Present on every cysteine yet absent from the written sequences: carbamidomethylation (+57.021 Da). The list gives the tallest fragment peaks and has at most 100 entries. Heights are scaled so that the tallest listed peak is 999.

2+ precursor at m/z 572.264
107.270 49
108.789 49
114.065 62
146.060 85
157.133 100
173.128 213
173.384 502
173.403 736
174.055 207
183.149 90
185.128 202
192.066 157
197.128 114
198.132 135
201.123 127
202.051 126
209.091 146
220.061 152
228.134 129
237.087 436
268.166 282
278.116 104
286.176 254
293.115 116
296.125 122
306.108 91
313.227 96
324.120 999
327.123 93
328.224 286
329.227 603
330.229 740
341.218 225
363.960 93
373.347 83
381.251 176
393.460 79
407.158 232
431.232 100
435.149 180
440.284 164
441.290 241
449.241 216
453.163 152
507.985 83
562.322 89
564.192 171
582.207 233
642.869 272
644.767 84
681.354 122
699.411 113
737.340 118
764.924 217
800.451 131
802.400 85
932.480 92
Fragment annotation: [(237.087, "y1"), (324.120, "y2"), (453.163, "y3"), (582.207, "y4"), (185.128, "b2"), (286.176, "b3"), (562.322, "b5"), (306.108, "y2-H2O"), (435.149, "y3-H2O"), (564.192, "y4-H2O"), (268.166, "b3-H2O"), (381.251, "b4-H2O"), (802.400, "b7-H2O"), (157.133, "a2"), (449.241, "ATLY internal")]
Top hit: IATLYEESW(+31.99) (confidence 90%)
Mods: dioxidation on W9
Chemical formula: C52H74N10O19
Monoisotopic mass: 1142.5132 Da
Matched intensity: 32%
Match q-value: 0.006
Species: Ferrimicrobium acidiphilum
Stretches of unproven order: I1-A2, L4-Y5

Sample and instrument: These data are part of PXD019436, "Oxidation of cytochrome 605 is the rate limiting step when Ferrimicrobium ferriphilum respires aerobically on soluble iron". Sample organism: Ferrimicrobium acidiphilum DSM 19497. Recorded for this sample: run type: fraction series; strain: DSM 19497; material: cells; fraction: basic reverse phase fraction 07. The peptides result from digestion with trypsin. MS/MS on Orbitrap Fusion, fragmentation by HCD.